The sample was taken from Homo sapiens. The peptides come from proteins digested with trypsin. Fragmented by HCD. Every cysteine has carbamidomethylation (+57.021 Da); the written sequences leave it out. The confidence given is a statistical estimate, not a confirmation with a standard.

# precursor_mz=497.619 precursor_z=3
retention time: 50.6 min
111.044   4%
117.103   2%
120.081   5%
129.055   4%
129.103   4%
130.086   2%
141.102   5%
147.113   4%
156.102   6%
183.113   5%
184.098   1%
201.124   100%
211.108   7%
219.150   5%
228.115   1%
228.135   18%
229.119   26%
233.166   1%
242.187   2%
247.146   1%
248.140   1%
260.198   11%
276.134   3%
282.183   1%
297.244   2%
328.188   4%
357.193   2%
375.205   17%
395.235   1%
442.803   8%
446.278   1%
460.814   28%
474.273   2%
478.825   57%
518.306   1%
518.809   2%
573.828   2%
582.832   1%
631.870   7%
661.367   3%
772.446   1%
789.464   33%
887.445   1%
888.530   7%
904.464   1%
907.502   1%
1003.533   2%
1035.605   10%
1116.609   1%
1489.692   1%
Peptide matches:
  DIVQFVPFRELK: 99%
PTMs: none
Elemental formula: C71H111N17O18
Intensity explained: 65%
Bond coverage: 7 of 11
Organism: Homo sapiens
Measured neutral mass: 1489.835 Da
Order not fixed by the main ion series: D1-I2, P7-E10
Fragment ions: 120.081 is F immonium; 129.103 is y1-18; 130.086 is y1-17; 147.113 is y1; 201.124 is a2; 211.108 is b2-18; 219.150 is FV-28 internal; 228.135 is VQ internal; 229.119 is b2; 242.187 is y2-18; 247.146 is FV internal; 248.140 is QF-28 internal; 260.198 is y2; 276.134 is QF internal; 328.188 is b3; 375.205 is VQF internal; 395.235 is y6^2; 474.273 is VQFV internal; 518.306 is y8^2; 631.870 is y10^2; 789.464 is y6; 888.530 is y7; 1035.605 is y8